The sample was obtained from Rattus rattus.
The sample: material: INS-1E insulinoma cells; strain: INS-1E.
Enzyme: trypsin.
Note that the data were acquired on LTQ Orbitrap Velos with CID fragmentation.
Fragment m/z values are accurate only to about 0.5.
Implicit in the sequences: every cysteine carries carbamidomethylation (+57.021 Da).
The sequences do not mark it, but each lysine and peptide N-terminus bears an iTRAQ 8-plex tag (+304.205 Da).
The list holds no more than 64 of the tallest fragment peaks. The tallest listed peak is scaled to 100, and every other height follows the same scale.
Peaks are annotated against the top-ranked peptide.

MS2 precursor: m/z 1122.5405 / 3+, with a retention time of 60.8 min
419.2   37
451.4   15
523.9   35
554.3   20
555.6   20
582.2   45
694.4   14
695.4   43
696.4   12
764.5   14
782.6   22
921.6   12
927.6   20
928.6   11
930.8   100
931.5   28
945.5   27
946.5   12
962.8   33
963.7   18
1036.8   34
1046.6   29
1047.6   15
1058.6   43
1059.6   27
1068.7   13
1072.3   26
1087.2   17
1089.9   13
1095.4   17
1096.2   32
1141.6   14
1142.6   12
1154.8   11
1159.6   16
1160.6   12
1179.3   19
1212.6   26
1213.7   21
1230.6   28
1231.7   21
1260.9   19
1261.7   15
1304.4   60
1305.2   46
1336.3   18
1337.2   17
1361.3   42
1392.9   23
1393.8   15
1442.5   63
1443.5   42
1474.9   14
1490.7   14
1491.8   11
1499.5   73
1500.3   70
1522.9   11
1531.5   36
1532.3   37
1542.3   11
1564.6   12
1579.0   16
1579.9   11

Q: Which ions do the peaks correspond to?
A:
- 419.2: b(1)
- 451.4: y(3)
- 554.3: a(2)
- 582.2: b(2)
- 694.4: y(5)
- 695.4: b(3)
- 696.4: b(3) isotope
- 782.6: b(4)
- 945.5: b(5)
- 946.5: b(5) isotope
- 962.8: y(15)²⁺
- 1058.6: b(6)
- 1059.6: b(6) isotope
- 1068.7: y(17)²⁺
- 1141.6: b(7)-H2O
- 1154.8: y(19)²⁺
- 1159.6: b(7)
- 1160.6: b(7) isotope
- 1212.6: b(8)-H2O
- 1213.7: b(8)-H2O isotope
- 1230.6: b(8)
- 1231.7: b(8) isotope
- 1336.3: y(22)²⁺
- 1392.9: y(23)²⁺
- 1442.5: b(10)
- 1443.5: b(10) isotope
- 1522.9: b(23)-H2O²⁺
- 1531.5: b(23)²⁺

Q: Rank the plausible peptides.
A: {"NYLSYLTAPDYSAFETDIM(ox)RNEFER": "90%"}

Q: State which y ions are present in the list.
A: y3, y5, y15, y17, y19, y22 and y23.

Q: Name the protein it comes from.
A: Pre-mRNA-splicing factor SPF27 (Bcas2, F7F5E6, Rattus norvegicus), residues 48 to 72.

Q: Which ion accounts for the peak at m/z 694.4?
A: The peak at m/z 694.4 is y(5): the last 5 residues (NEFER), charge 1+.

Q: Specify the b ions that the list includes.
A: b1, b2, b3, b4, b5, b6, b7, b8, b10 and b23.